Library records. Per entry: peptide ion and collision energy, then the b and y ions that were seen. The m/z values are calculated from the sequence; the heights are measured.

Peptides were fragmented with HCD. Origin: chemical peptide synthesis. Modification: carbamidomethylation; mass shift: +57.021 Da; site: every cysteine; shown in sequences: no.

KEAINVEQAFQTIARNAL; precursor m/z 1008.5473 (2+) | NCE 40
132.102 ; intensité 851 "y1"
258.145 ; intensité 6597 "b2"
329.182 ; intensité 9574 "b3"
442.266 ; intensité 6171 "b4"
473.283 ; intensité 4042 "y4"
544.320 ; intensité 7023 "y5"
556.309 ; intensité 1703 "b5"
655.377 ; intensité 1490 "b6"
657.404 ; intensité 5532 "y6"
758.452 ; intensité 5745 "y7"
784.420 ; intensité 851 "b7"
886.510 ; intensité 5745 "y8"
1033.579 ; intensité 8722 "y9"
1104.616 ; intensité 9148 "y10"
1232.675 ; intensité 8509 "y11"
1361.717 ; intensité 10000 "y12"
1460.786 ; intensité 3405 "y13"
1574.828 ; intensité 2979 "y14"

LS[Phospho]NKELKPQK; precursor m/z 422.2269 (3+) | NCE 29
147.113 ; intensité 1700 "y1"
186.616 ; intensité 400 "y3^2"
275.171 ; intensité 600 "y2"
307.205 ; intensité 1000 "y5^2"
372.224 ; intensité 10000 "y3"
435.774 ; intensité 1500 "y7^2"
492.795 ; intensité 400 "y8^2"
500.319 ; intensité 2500 "y4"
613.403 ; intensité 2800 "y5"
742.446 ; intensité 4800 "y6"
870.541 ; intensité 300 "y7"

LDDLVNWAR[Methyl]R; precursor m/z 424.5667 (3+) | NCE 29
175.119 ; intensité 1000 "y1"
229.118 ; intensité 1200 "b2"
344.145 ; intensité 1100 "b3"
358.701 ; intensité 600 "y5^2"
408.235 ; intensité 1500 "y6^2"
464.777 ; intensité 4199 "y7^2"
522.291 ; intensité 6699 "y8^2"
579.804 ; intensité 10000 "y9^2"
602.352 ; intensité 100 "y4"
716.395 ; intensité 100 "y5"

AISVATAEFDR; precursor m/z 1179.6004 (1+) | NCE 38
175.119 ; intensité 10000 "y1"
185.128 ; intensité 3501 "b2"
272.160 ; intensité 4600 "b3"
290.146 ; intensité 900 "y2"
371.229 ; intensité 900 "b4"
437.214 ; intensité 2700 "y3"
442.266 ; intensité 500 "b5"
543.314 ; intensité 300 "b6"
566.257 ; intensité 600 "y4"
614.351 ; intensité 100 "b7"
637.294 ; intensité 900 "y5"
738.342 ; intensité 400 "y6"
809.379 ; intensité 500 "y7"
908.447 ; intensité 300 "y8"
995.479 ; intensité 300 "y9"

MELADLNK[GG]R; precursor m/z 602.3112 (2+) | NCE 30
175.119 ; intensité 1300 "y1"
261.090 ; intensité 10000 "b2"
374.174 ; intensité 2500 "b3"
415.728 ; intensité 700 "y6^2"
417.257 ; intensité 500 "y2"
445.212 ; intensité 400 "b4"
472.270 ; intensité 2000 "y7^2"
531.300 ; intensité 2300 "y3"
560.238 ; intensité 400 "b5"
644.384 ; intensité 3301 "y4"
759.411 ; intensité 7598 "y5"
830.448 ; intensité 9902 "y6"
943.532 ; intensité 8101 "y7"
1072.575 ; intensité 1700 "y8"

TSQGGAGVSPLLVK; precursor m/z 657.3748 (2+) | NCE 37
147.113 ; intensité 4299 "y1"
189.087 ; intensité 2400 "b2"
246.181 ; intensité 4800 "y2"
317.146 ; intensité 500 "b3"
359.265 ; intensité 4399 "y3"
374.167 ; intensité 800 "b4"
431.188 ; intensité 200 "b5"
472.349 ; intensité 700 "y4"
502.226 ; intensité 200 "b6"
569.402 ; intensité 10000 "y5"
656.434 ; intensité 8301 "y6"
658.315 ; intensité 100 "b8"
745.348 ; intensité 100 "b9"
755.503 ; intensité 1400 "y7"
812.524 ; intensité 5400 "y8"
883.561 ; intensité 1500 "y9"
940.583 ; intensité 2100 "y10"
997.604 ; intensité 5098 "y11"
1125.663 ; intensité 100 "y12"

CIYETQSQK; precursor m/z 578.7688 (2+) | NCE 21
147.113 ; intensité 400 "y1"
274.122 ; intensité 4800 "b2"
362.203 ; intensité 600 "y3"
437.185 ; intensité 900 "b3"
442.211 ; intensité 300 "y7^2"
490.262 ; intensité 300 "y4"
566.228 ; intensité 500 "b4"
591.310 ; intensité 1300 "y5"
667.276 ; intensité 100 "b5"
720.352 ; intensité 1899 "y6"
883.416 ; intensité 10000 "y7"
996.500 ; intensité 300 "y8"

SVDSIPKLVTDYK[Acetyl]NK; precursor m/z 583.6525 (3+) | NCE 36
147.113 ; intensité 1600 "y1"
187.108 ; intensité 8101 "b2"
261.156 ; intensité 5298 "y2"
302.135 ; intensité 2000 "b3"
389.167 ; intensité 900 "b4"
431.261 ; intensité 4099 "y3"
575.827 ; intensité 3000 "y9^2"
594.325 ; intensité 6699 "y4"
624.353 ; intensité 8301 "y10^2"
680.895 ; intensité 300 "y11^2"
709.352 ; intensité 3401 "y5"
781.925 ; intensité 1600 "y13^2"
810.399 ; intensité 9702 "y6"
840.483 ; intensité 700 "b8"
909.468 ; intensité 7900 "y7"
1022.552 ; intensité 10000 "y8"
1150.647 ; intensité 2600 "y9"
1247.699 ; intensité 6499 "y10"

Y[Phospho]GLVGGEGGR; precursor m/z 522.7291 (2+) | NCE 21
289.162 ; intensité 600 "y3"
301.058 ; intensité 600 "b2"
372.704 ; intensité 400 "y8^2"
414.142 ; intensité 3701 "b3"
418.204 ; intensité 200 "y4"
475.226 ; intensité 1100 "y5"
513.211 ; intensité 2900 "b4"
532.247 ; intensité 10000 "y6"
570.232 ; intensité 600 "b5"
627.254 ; intensité 200 "b6"
631.316 ; intensité 3501 "y7"
744.400 ; intensité 300 "y8"
756.296 ; intensité 200 "b7"
801.421 ; intensité 200 "y9"

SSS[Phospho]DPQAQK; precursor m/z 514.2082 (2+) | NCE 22
147.113 ; intensité 4399 "y1"
175.071 ; intensité 8599 "b2"
275.171 ; intensité 1500 "y2"
286.164 ; intensité 1200 "y5^2"
346.208 ; intensité 3999 "y3"
457.097 ; intensité 4500 "b4"
571.320 ; intensité 10000 "y5"
682.208 ; intensité 2000 "b6"
686.347 ; intensité 2400 "y6"
853.345 ; intensité 9399 "y7"
881.304 ; intensité 1300 "b8"

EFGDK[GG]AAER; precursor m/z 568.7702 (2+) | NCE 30
175.119 ; intensité 3201 "y1"
277.118 ; intensité 1200 "b2"
304.162 ; intensité 2300 "y2"
344.690 ; intensité 1600 "y5^2"
375.199 ; intensité 6299 "y3"
402.204 ; intensité 2500 "y6^2"
430.715 ; intensité 4600 "y7^2"
446.236 ; intensité 8901 "y4"
504.249 ; intensité 3601 "y8^2"
688.374 ; intensité 3701 "y5"
762.342 ; intensité 400 "b6"
803.401 ; intensité 1801 "y6"
860.422 ; intensité 10000 "y7"

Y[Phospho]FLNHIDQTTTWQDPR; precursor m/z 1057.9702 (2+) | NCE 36
175.119 ; intensité 1200 "y1"
272.172 ; intensité 10000 "y2"
391.105 ; intensité 500 "b2"
755.291 ; intensité 1100 "b5"
802.384 ; intensité 200 "y6"
868.375 ; intensité 200 "b6"
903.432 ; intensité 200 "y7"
983.402 ; intensité 300 "b7"
1004.480 ; intensité 100 "y8"
1132.538 ; intensité 500 "y9"
1247.565 ; intensité 900 "y10"
1360.649 ; intensité 400 "y11"

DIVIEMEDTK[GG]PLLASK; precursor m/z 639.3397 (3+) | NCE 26
147.113 ; intensité 300 "y1"
229.118 ; intensité 5601 "b2"
234.145 ; intensité 700 "y2"
305.182 ; intensité 1100 "y3"
314.705 ; intensité 300 "y6^2"
328.187 ; intensité 2200 "b3"
418.266 ; intensité 500 "y4"
435.774 ; intensité 200 "y7^2"
441.271 ; intensité 300 "b4"
486.298 ; intensité 300 "y8^2"
543.811 ; intensité 300 "y9^2"
570.313 ; intensité 200 "b5"
608.333 ; intensité 300 "y10^2"
628.403 ; intensité 3601 "y6"
673.853 ; intensité 1700 "y11^2"
738.374 ; intensité 3601 "y12^2"
794.916 ; intensité 6802 "y13^2"
844.450 ; intensité 10000 "y14^2"
870.541 ; intensité 500 "y7"
971.588 ; intensité 500 "y8"
1046.471 ; intensité 100 "b9"
1086.615 ; intensité 600 "y9"
1215.658 ; intensité 500 "y10"
1346.698 ; intensité 300 "y11"
1475.741 ; intensité 200 "y12"

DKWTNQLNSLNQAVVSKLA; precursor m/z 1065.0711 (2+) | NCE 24
244.129 ; intensité 500 "b2"
331.234 ; intensité 1100 "y3"
418.266 ; intensité 3601 "y4"
430.208 ; intensité 800 "b3"
517.334 ; intensité 2900 "y5"
531.256 ; intensité 500 "b4"
616.403 ; intensité 800 "y6"
645.299 ; intensité 400 "b5"
687.440 ; intensité 500 "y7"
757.373 ; intensité 800 "b13^2"
773.358 ; intensité 600 "b6"
806.908 ; intensité 800 "b14^2"
815.499 ; intensité 300 "y8"
856.442 ; intensité 800 "b15^2"
886.442 ; intensité 1200 "b7"
899.958 ; intensité 800 "b16^2"
929.541 ; intensité 1100 "y9"
943.510 ; intensité 1600 "y17^2"
964.005 ; intensité 1200 "b17^2"
1000.485 ; intensité 700 "b8"
1007.558 ; intensité 2200 "y18^2"
1020.547 ; intensité 10000 "b18^2"
1129.658 ; intensité 800 "y11"
1200.601 ; intensité 700 "b10"
1243.700 ; intensité 1000 "y12"
1314.644 ; intensité 300 "b11"
1356.785 ; intensité 300 "y13"